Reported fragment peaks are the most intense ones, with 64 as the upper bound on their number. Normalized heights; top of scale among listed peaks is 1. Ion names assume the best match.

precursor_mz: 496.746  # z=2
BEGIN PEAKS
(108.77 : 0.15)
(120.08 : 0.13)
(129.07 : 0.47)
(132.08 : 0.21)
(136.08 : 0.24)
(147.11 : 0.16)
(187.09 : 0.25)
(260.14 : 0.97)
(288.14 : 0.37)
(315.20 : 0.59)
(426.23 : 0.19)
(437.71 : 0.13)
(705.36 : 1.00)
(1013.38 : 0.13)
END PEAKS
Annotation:
imm F	120.08
y1	147.11
a2	260.14
b2	288.14
y3	315.20
y4-NH3	426.23
y7-NH3^2	437.71
y6	705.36
Proposed peptide: TWFDQPAK
Match probability: 90%
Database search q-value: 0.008
Observed mass: 991.477 Da

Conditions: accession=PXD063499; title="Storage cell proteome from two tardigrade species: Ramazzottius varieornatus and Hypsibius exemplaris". Species in the dataset: Ramazzottius varieornatus and Hypsibius exemplaris. Cleavage enzyme: trypsin. Spectra from Orbitrap Exploris 480, fragmentation method HCD.